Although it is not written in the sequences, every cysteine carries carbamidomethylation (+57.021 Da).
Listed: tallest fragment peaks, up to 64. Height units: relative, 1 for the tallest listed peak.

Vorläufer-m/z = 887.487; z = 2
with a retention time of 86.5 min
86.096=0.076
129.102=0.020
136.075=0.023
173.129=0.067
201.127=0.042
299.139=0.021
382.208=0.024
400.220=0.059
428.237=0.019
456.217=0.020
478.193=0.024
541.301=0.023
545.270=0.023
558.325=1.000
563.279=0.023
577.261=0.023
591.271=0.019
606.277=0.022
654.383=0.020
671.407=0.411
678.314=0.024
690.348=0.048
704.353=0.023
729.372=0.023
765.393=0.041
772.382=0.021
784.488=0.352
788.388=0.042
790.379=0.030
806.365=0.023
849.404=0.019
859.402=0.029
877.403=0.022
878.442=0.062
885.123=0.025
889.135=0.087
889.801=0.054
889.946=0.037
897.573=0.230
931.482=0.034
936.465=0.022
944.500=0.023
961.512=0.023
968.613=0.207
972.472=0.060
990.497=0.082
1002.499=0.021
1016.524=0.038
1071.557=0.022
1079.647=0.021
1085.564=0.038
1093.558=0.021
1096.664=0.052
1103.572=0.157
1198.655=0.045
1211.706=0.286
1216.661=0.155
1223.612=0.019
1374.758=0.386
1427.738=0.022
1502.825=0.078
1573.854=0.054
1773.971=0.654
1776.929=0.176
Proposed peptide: SLAGAYDQAILLPNSLK (almost certain)
Modifications: none; Molecular formula: C80H132N20O25; Monoisotopic mass: 1772.9672 Da; Explained intensity: 83%; Bond coverage: 11 of 16; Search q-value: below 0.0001; Protein match: lipopolysaccharide heptosyltransferase II (rfaF, A0A5E6MZQ6); Position in protein: 75-91; Organism: Pseudomonas fluorescens
Labelled peaks:
86.10 Imm-L/I
129.10 y1-H2O
136.08 Imm-Y
173.13 a2
201.13 b2
382.21 b5-H2O
400.22 b5
478.19 internal-AYDQ
541.30 y5-NH3
545.27 b6-H2O
558.33 y5
563.28 b6
654.38 y6-NH3
671.41 y6
678.31 b7
784.49 y7
806.37 b8
849.40 a9
859.40 b9-H2O
877.40 b9
897.57 y8
968.61 y9
972.47 b10-H2O
990.50 b10
1079.65 y10-NH3
1085.56 b11-H2O
1096.66 y10
1103.57 b11
1198.66 b12-H2O
1211.71 y11
1216.66 b12
1374.76 y12
1427.74 b14
1502.83 y14
1573.85 y15
1773.97 precursor

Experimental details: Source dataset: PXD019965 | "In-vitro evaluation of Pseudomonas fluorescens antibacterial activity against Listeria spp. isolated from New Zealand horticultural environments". Material from Pseudomonas fluorescens was analysed. Conditions of this sample: material: cells; medium: BHI broth; time: 24 h growth; extract: whole-cell lysate, tryptic digest. The proteins had been digested by trypsin. Acquisition was done on TripleTOF 6600.